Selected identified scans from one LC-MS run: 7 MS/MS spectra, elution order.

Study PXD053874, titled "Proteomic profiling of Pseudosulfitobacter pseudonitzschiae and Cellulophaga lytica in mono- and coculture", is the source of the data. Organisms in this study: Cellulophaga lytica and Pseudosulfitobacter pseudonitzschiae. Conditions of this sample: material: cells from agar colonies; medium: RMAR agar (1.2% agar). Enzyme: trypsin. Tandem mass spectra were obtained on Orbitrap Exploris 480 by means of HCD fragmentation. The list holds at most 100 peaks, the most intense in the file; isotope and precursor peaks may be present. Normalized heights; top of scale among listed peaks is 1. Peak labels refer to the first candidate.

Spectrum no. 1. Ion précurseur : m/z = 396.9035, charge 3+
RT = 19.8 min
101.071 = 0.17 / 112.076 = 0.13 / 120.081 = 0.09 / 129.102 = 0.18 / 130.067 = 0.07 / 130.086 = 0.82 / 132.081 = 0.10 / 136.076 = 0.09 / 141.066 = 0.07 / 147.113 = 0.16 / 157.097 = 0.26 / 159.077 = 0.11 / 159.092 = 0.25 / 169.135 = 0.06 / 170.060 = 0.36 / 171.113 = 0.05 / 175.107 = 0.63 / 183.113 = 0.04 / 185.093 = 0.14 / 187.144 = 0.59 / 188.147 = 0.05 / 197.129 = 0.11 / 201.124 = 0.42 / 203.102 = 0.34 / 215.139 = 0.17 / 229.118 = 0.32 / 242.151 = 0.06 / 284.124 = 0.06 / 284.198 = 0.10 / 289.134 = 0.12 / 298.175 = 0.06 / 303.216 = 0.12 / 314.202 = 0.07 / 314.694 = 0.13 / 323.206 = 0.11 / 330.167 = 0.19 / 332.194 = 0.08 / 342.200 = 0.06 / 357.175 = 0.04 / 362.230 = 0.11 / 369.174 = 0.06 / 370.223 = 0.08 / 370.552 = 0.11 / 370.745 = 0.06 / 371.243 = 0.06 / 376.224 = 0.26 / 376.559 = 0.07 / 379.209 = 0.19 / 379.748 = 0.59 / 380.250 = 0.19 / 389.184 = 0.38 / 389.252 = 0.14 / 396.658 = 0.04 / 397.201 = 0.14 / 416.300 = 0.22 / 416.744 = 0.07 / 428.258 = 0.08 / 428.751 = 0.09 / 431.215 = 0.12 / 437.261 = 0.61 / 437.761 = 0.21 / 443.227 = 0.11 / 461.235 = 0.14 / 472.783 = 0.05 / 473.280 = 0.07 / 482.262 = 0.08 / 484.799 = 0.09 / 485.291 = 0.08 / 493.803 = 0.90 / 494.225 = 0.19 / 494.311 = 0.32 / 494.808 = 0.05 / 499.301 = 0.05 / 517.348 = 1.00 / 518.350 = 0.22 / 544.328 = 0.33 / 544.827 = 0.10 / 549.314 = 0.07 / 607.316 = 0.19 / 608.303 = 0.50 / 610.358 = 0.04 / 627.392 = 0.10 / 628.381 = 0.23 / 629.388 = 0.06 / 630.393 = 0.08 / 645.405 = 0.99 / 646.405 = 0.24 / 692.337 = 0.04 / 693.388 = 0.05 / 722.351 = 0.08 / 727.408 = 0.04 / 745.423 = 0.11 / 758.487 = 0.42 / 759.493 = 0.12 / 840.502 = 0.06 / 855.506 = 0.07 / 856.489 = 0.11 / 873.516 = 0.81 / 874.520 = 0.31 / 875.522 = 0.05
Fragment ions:
ion	m/z
y1 +K	147.113
y2 +R	303.216
y3 +I	416.300
y4 +T	517.348
y5 +Q	645.405
y5^2	323.206
y6 +I	758.487
y6^2	379.748
y7 +D	873.516
y7^2	437.261
y8^2 +L	493.803
y9^2 +T	544.328
b2 +TT	203.102
b4 +LD	431.215
y1-18	129.102
y1-17	130.086
y5-18	627.392
y5-17	628.381
y5-18^2	314.202
y5-17^2	314.694
y6-18^2	370.745
y7-18	855.506
y7-17	856.489
y7-18^2	428.258
y7-17^2	428.751
y8-18^2	484.799
y8-17^2	485.291
b2-18	185.093
b3-18	298.175
a2	175.107
TL-28 internal	187.144
TL-18 internal	197.129
LD-28 internal	201.124
TL internal	215.139
LD internal	229.118
IQ internal	242.151
TLD internal	330.167
LDI internal	342.200
DIQ internal	357.175
TIR internal	371.243
QTIR internal	499.301
imm Q	101.071
TL-28 internal iso1	188.147
y6^2 iso1	380.250
y7^2 iso1	437.761
y4 iso1	518.350
y9^2 iso1	544.827
y5-17 iso1	629.388
y5 iso1	646.405
y6 iso1	759.493
y7 iso1	874.520
y7 iso2	875.522
Proposed sequence: TTLDIQTIRK 0.99
Modified residues: none | Calculated monoisotopic mass: 1187.6874 Da | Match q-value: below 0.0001 | From protein: Cysteine desulfurase (Celly_1516, F0R9K8) | Protein's organism: Cellulophaga lytica

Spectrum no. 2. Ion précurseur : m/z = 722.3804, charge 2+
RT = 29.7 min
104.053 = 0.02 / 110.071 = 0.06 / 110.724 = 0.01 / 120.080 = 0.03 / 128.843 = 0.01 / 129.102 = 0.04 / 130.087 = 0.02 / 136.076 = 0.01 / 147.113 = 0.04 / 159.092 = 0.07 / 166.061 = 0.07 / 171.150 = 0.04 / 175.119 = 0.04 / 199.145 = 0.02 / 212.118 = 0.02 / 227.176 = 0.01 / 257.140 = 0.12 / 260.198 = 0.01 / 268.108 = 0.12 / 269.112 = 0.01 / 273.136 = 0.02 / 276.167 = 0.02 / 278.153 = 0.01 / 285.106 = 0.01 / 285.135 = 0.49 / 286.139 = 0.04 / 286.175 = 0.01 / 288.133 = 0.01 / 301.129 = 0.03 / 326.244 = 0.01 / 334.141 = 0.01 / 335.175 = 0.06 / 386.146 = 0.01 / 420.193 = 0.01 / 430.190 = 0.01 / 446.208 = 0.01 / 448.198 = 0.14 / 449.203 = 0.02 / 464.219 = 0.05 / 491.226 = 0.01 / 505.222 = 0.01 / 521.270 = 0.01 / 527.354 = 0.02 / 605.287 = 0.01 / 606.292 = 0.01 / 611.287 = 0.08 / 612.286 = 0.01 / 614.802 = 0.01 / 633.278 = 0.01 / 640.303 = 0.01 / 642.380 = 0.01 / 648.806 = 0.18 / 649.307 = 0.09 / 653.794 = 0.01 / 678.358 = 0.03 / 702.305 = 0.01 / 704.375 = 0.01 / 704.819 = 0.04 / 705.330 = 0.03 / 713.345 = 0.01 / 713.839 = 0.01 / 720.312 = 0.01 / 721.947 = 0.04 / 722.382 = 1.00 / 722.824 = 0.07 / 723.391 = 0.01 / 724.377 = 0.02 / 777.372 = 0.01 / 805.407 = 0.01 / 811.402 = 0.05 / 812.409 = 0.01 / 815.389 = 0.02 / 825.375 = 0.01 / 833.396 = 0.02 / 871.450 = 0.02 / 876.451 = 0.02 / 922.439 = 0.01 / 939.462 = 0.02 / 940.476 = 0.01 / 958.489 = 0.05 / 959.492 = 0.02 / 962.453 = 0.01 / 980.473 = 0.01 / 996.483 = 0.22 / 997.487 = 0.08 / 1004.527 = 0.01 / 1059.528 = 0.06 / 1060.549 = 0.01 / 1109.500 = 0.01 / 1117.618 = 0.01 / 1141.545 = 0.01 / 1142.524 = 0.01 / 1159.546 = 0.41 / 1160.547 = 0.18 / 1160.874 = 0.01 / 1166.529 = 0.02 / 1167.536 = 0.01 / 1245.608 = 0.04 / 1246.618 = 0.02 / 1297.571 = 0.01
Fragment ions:
ion	m/z
y1 +K	147.113
y2 +I	260.198
y5 +GPL	527.354
y6 +D	642.380
y8 +ND	871.450
y9 +S	958.489
y10 +T	1059.528
y11 +W	1245.608
b2 +VV	199.145
y1-18	129.102
y1-17	130.087
y10-18^2	521.270
y11-17^2	614.802
b11-18	1166.529
a2	171.150
precursor^2	722.382
imm W	159.092
y9 iso1	959.492
b11-18 iso1	1167.536
y11 iso1	1246.618
Proposed sequence: VVWTSNDDGPLIK 0.90
Modified residues: none | Calculated monoisotopic mass: 1442.7405 Da | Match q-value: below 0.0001 | From protein: DNA 3'-5' helicase (Celly_2771, F0RB11) | Protein's organism: Cellulophaga lytica

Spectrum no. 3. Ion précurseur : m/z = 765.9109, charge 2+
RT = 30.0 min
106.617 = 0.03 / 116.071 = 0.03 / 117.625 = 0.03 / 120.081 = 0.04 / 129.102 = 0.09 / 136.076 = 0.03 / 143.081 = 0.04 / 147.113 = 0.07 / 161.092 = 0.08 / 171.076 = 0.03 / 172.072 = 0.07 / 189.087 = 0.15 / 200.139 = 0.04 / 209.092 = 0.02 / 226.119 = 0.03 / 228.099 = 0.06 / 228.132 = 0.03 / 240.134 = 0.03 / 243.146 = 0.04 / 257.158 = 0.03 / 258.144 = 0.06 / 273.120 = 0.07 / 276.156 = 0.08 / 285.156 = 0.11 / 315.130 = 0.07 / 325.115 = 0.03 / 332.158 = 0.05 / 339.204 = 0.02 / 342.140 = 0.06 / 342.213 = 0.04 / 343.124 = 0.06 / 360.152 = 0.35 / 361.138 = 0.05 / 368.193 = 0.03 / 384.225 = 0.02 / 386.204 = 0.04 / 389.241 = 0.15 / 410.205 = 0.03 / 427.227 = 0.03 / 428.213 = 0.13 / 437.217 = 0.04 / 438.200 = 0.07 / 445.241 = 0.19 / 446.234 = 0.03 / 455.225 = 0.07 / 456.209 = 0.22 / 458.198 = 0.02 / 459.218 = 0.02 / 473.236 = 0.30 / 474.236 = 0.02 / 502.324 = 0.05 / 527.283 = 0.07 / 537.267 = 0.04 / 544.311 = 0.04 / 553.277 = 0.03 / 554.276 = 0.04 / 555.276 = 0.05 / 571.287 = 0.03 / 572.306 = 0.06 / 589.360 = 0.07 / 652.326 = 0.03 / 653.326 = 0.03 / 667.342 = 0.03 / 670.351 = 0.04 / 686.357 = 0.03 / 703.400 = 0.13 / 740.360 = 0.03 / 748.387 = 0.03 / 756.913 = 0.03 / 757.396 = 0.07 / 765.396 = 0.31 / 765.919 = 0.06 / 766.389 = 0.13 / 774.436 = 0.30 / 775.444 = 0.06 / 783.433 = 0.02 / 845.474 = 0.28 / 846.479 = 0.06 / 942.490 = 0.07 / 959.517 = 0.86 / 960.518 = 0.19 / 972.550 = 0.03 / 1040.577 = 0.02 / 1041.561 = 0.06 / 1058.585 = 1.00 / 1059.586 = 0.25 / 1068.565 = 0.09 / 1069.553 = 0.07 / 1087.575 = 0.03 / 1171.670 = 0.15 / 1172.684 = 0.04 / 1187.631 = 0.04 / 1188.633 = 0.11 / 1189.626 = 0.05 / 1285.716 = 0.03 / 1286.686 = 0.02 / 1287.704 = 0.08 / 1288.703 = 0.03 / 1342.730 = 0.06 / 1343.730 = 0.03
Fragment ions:
ion	m/z
y1 +K	147.113
y2 +E	276.156
y3 +I	389.241
y4 +I	502.324
y5 +S	589.360
y6 +N	703.400
y7 +A	774.436
y8 +A	845.474
y9 +N	959.517
y10 +V	1058.585
y11 +I	1171.670
y12 +N	1285.716
y13 +G	1342.730
b2 +ST	189.087
b4 +GN	360.152
b5 +I	473.236
b6 +V	572.306
y1-18	129.102
y2-18	258.144
y9-17	942.490
y10-18	1040.577
y10-17	1041.561
b2-18	171.076
b3-18	228.099
b4-18	342.140
b4-17	343.124
b5-18	455.225
b5-17	456.209
b6-17	555.276
b8-17	740.360
a2	161.092
a4	332.158
a5	445.241
a6	544.311
precursor-18^2	756.913
AA internal	143.081
GN internal	172.072
TGN internal	273.120
GNI internal	285.156
GNIV internal	384.225
TGNI internal	386.204
b5 iso1	474.236
y7 iso1	775.444
y8 iso1	846.479
y9 iso1	960.518
y10 iso1	1059.586
y11 iso1	1172.684
y13 iso1	1343.730
Proposed sequence: STGNIVNAANSIIEK 0.99
Modified residues: none | Calculated monoisotopic mass: 1529.8049 Da | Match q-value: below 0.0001 | From protein: DNA 3'-5' helicase (Celly_2771, F0RB11) | Protein's organism: Cellulophaga lytica

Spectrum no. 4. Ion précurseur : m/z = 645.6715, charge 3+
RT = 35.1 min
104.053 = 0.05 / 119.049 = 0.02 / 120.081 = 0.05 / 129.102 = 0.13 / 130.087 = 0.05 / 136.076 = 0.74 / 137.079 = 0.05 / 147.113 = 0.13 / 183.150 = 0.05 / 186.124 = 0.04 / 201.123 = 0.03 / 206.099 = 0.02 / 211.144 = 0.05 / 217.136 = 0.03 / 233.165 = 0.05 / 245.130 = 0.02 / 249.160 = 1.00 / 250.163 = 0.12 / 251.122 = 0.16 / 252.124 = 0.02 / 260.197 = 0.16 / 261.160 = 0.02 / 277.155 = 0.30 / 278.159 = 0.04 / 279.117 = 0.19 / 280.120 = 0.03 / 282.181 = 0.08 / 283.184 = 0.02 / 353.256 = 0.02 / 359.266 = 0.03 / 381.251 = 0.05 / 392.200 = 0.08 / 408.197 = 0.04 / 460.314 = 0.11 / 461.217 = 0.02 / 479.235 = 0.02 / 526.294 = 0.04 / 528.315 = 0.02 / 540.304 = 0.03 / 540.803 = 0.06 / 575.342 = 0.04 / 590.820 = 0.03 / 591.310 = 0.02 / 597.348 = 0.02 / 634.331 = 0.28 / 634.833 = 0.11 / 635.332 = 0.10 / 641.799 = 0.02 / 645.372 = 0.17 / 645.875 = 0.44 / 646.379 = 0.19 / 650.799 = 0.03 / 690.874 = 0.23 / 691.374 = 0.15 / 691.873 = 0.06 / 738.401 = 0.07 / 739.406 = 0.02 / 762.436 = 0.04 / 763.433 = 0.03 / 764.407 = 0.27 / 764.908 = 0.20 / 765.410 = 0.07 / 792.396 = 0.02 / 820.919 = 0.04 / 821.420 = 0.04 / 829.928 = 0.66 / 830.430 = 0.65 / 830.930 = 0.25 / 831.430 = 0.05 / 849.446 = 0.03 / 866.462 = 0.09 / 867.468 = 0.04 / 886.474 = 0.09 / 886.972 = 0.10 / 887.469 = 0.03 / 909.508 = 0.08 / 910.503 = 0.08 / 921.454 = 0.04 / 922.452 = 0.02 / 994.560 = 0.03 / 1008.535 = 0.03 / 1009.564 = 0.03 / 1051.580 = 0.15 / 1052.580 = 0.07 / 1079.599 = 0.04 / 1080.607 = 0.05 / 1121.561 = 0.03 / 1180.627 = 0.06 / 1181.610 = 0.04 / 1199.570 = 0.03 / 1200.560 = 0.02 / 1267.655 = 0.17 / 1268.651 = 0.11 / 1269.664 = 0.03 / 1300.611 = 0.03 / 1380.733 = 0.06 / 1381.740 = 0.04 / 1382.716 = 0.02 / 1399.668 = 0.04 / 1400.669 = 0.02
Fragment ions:
ion	m/z
y1 +K	147.113
y2 +L	260.197
y3 +V	359.266
y4 +T	460.314
y5 +D	575.342
y6 +Y	738.401
y7 +Q	866.462
y8 +K	994.560
y9 +G	1051.580
y9^2	526.294
y10 +E	1180.627
y10^2	590.820
y11 +S	1267.655
y11^2	634.331
y12 +L	1380.733
y12^2	690.874
y13^2 +F	764.407
y14^2 +M	829.928
y15^2 +I	886.474
b2 +YI	277.155
b3 +M	408.197
y1-18	129.102
y1-17	130.087
y14-18^2	820.919
a2	249.160
GK internal	186.124
LS internal	201.123
IM-28 internal	217.136
FL-28 internal	233.165
IM internal	245.130
MF-28 internal	251.122
FL internal	261.160
MF internal	279.117
IMF internal	392.200
MFLS internal	479.235
imm M	104.053
imm F	120.081
imm Y	136.076
imm Y iso1	137.079
a2 iso1	250.163
MF-28 internal iso1	252.124
b2 iso1	278.159
MF internal iso1	280.120
y11^2 iso1	634.833
y11^2 iso2	635.332
y12^2 iso1	691.374
y12^2 iso2	691.873
y6 iso1	739.406
y13^2 iso1	764.908
y13^2 iso2	765.410
y14-18^2 iso1	821.420
y14^2 iso1	830.430
y14^2 iso2	830.930
y14^2 iso3	831.430
y7 iso1	867.468
y15^2 iso1	886.972
y15^2 iso2	887.469
y9 iso1	1052.580
y11 iso1	1268.651
y11 iso2	1269.664
y12 iso1	1381.740
Proposed sequence: YIMFLSEGKQYDTVLK 0.99
Modified residues: none | Calculated monoisotopic mass: 1933.9859 Da | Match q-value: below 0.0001 | From protein: Redoxin domain protein (Celly_2267, F0RG96) | Protein's organism: Cellulophaga lytica

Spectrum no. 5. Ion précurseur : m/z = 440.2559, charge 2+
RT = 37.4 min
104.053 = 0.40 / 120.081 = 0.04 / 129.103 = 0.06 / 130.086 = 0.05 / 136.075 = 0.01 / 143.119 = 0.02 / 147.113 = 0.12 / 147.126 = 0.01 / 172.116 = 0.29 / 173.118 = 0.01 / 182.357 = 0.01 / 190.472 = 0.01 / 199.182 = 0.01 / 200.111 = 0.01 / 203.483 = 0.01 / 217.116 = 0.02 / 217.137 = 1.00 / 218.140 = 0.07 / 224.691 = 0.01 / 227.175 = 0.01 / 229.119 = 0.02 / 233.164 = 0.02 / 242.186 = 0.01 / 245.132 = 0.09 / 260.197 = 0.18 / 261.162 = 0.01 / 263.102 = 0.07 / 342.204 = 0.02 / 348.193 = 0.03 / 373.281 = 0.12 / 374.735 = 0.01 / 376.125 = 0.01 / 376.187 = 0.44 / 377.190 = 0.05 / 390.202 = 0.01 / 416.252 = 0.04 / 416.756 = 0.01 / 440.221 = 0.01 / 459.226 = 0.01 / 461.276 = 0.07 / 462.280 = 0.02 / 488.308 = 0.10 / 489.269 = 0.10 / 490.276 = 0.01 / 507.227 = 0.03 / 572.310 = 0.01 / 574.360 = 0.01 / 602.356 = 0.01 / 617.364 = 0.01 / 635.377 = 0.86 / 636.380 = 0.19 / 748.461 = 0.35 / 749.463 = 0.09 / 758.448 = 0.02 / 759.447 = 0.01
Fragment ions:
ion	m/z
y1 +K	147.113
y2 +I	260.197
y3 +I	373.281
y4 +D	488.308
y5 +F	635.377
y6 +I	748.461
y6^2	374.735
b2 +MI	245.132
b4 +FD	507.227
y1-18	129.103
y1-17	130.086
y2-18	242.186
y5-18	617.364
a2	217.137
II-28 internal	199.182
II internal	227.175
DI internal	229.119
IF-28 internal	233.164
IF internal	261.162
FD internal	263.102
DII internal	342.204
IFD internal	376.187
IFDI internal	489.269
imm M	104.053
imm F	120.081
a2 iso1	218.140
IFD internal iso1	377.190
IFDI internal iso1	490.276
y5 iso1	636.380
y6 iso1	749.463
Proposed sequence: MIFDIIK 0.99
Modified residues: none | Calculated monoisotopic mass: 878.4936 Da | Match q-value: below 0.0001 | From protein: Putative NAD(P)H nitroreductase (Celly_0850, F0RCZ5) | Protein's organism: Cellulophaga lytica

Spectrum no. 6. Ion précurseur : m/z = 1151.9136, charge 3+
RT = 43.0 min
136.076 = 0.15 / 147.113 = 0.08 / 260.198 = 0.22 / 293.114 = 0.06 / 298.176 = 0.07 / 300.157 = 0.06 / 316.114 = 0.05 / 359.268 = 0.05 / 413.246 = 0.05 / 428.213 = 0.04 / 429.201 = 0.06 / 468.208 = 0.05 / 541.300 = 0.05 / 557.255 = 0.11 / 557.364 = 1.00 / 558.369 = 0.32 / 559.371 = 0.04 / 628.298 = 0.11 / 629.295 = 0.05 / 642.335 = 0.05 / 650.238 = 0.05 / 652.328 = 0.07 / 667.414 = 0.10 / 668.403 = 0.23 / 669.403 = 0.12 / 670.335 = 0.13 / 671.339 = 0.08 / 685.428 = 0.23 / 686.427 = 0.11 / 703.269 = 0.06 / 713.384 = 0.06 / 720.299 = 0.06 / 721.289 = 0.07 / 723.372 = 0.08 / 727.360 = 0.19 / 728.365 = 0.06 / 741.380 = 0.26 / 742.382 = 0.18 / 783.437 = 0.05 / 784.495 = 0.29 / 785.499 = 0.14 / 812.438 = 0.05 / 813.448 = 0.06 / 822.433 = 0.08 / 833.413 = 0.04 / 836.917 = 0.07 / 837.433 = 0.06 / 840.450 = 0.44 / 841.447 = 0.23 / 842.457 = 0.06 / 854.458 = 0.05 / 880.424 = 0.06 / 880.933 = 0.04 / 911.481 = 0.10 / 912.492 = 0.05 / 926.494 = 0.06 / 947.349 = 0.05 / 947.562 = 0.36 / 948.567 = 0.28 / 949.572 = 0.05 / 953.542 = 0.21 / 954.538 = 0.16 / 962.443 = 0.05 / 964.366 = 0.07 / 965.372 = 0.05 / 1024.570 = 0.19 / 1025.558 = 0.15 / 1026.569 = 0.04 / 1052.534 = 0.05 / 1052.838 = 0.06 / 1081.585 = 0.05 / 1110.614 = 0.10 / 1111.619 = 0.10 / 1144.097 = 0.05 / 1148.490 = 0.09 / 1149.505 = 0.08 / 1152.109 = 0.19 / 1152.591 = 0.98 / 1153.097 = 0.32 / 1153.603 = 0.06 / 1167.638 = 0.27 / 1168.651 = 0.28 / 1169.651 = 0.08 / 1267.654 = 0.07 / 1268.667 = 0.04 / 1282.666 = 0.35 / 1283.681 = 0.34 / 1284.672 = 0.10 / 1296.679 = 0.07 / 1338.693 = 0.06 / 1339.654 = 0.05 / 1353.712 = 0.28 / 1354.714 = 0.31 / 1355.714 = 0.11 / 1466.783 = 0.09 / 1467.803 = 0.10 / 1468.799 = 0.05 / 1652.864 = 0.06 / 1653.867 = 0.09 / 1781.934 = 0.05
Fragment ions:
ion	m/z
y1 +K	147.113
y2 +L	260.198
y3 +V	359.268
y5 +PT	557.364
y6 +Q	685.428
y7 +V	784.495
y8 +Y	947.562
y9 +Y	1110.614
y10 +G	1167.638
y11 +D	1282.666
y12 +A	1353.712
y13 +L	1466.783
y15 +GE	1652.864
y16 +E	1781.934
b4	413.246
b7 +EGA	670.335
b8 +A	741.380
b9 +V	840.450
b10 +L	953.542
b11 +A	1024.570
b12 +G	1081.585
b14 +GE	1267.654
b15 +A	1338.693
y6-18	667.414
y6-17	668.403
b7-18	652.328
b8-18	723.372
b9-18	822.433
a8	713.384
YE internal	293.114
PTV internal	298.176
GIE internal	300.157
EEG internal	316.114
GIEE internal	429.201
imm Y	136.076
y5 iso1	558.369
y5 iso2	559.371
y6-17 iso1	669.403
b7 iso1	671.339
y6 iso1	686.427
b8 iso1	742.382
y7 iso1	785.499
b9 iso1	841.447
b9 iso2	842.457
y8 iso1	948.567
y8 iso2	949.572
b10 iso1	954.538
y9 iso1	1111.619
y10 iso1	1168.651
y10 iso2	1169.651
b14 iso1	1268.667
y12 iso1	1354.714
y12 iso2	1355.714
y15 iso1	1653.867
Proposed sequence: IGIEEGAAVLAGGEAGNYEGELADGYYVQPTVLK 0.99
Modified residues: none | Calculated monoisotopic mass: 3452.6987 Da | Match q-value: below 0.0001 | From protein: Aldehyde Dehydrogenase (Celly_1449, F0RIE5) | Protein's organism: Cellulophaga lytica

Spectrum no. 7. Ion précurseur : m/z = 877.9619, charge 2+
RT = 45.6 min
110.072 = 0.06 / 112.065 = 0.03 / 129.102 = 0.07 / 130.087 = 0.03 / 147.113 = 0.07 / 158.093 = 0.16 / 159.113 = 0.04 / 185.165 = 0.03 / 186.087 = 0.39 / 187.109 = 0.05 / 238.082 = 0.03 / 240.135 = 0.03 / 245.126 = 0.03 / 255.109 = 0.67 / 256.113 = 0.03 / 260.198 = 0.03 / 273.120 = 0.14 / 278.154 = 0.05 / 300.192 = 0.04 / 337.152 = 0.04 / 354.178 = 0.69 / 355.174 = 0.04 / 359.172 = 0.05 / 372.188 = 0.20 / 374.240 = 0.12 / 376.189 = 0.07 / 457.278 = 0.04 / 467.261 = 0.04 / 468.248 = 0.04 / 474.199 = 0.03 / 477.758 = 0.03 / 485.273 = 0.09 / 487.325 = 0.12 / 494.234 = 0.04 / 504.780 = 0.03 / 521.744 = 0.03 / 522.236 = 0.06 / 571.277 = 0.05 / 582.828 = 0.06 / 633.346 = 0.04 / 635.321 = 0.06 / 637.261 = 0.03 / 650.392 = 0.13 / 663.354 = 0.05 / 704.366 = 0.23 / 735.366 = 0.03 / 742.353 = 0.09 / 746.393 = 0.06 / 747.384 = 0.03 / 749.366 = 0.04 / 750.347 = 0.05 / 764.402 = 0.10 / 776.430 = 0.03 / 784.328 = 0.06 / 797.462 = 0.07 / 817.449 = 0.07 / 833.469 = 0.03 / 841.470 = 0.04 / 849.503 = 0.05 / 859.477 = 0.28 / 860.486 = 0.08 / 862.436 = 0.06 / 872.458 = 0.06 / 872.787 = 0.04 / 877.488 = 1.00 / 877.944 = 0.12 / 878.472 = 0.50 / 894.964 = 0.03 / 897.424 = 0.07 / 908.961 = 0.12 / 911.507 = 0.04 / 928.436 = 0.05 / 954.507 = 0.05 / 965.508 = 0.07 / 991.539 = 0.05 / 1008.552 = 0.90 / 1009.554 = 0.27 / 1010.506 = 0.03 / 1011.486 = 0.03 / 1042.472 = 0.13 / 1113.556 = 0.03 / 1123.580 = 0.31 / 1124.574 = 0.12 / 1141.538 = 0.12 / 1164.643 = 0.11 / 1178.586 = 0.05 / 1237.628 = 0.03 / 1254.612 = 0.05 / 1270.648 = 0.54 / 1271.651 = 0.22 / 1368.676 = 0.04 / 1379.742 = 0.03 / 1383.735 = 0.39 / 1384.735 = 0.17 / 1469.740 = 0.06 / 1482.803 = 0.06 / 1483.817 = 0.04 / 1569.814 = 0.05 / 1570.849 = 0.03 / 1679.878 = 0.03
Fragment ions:
ion	m/z
y1 +K	147.113
y2 +L	260.198
y3 +N	374.240
y4 +I	487.325
y5 +Y	650.392
y6 +F	797.462
y7 +N	911.507
y8 +P	1008.552
y8^2	504.780
y9 +D	1123.580
y10 +F	1270.648
y11 +I	1383.735
y12 +V	1482.803
b2 +NA	186.087
b3 +S	273.120
b4 +V	372.188
b5 +I	485.273
y1-18	129.102
y1-17	130.087
b3-18	255.109
b4-18	354.178
b5-18	467.261
b5-17	468.248
a2	158.093
a3	245.126
a5	457.278
SV-28 internal	159.113
SV internal	187.109
SVI internal	300.192
PNF internal	359.172
IFD internal	376.189
FDPN internal	474.199
PNFY internal	522.236
PNFYI internal	635.321
PNFYIN internal	749.366
b3-18 iso1	256.113
y8 iso1	1009.554
y9 iso1	1124.574
y10 iso1	1271.651
y11 iso1	1384.735
y12 iso1	1483.817
Proposed sequence: NASVIFDPNFYINLK 0.99
Modified residues: none | Calculated monoisotopic mass: 1753.9039 Da | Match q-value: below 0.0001 | From protein: Peptidase M1 membrane alanine aminopeptidase (Celly_2536, F0RIK9) | Protein's organism: Cellulophaga lytica